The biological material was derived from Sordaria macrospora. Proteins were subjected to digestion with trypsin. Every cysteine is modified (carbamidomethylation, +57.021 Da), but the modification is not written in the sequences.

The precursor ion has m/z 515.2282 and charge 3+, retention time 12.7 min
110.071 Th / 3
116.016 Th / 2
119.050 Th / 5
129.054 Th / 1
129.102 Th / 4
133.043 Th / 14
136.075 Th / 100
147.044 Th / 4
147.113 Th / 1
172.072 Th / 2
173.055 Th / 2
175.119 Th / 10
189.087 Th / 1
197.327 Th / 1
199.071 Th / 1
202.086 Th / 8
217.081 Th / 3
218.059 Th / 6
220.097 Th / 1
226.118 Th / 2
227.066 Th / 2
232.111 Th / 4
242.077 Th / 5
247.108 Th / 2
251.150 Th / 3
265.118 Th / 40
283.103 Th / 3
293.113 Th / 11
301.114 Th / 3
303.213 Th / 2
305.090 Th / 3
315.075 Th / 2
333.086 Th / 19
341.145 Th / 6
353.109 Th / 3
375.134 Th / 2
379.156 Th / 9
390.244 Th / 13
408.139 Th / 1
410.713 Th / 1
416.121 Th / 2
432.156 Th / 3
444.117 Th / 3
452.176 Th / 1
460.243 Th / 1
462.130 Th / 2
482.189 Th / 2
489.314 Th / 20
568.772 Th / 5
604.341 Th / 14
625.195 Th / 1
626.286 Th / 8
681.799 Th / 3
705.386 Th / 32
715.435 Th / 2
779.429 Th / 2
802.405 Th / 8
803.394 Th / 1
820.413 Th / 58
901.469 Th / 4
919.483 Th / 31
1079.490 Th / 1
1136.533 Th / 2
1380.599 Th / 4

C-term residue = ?
Residue: arginine (R).

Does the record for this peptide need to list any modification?
No, none to report.

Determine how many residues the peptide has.
Its length is 13 residues.

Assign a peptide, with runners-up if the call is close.
YEDGCVDTDVSKR
Match probability: 99%

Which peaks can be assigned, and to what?
imm C(cam) 133.043 | imm Y 136.075 | int. DG 173.055 | y1 175.119 | int. DT-CO 189.087 | int. DT-H2O 199.071 | int. DT 217.081 | int. GC 218.059 | a2 265.118 | b2 293.113 | y2 303.213 | int. DGC 333.086 | int. CVD 375.134 | y3 390.244 | b3 408.139 | y7²⁺ 410.713 | int. DGCV 432.156 | y8²⁺ 460.243 | int. EDGC 462.130 | y4 489.314 | y10²⁺ 568.772 | y5 604.341 | b5 625.195 | y11²⁺ 626.286 | y12-H2O²⁺ 681.799 | y6 705.386 | y7-H2O 802.405 | y7-NH3 803.394 | y7 820.413 | y8-H2O 901.469 | y8 919.483 | y10 1136.533 | y12 1380.599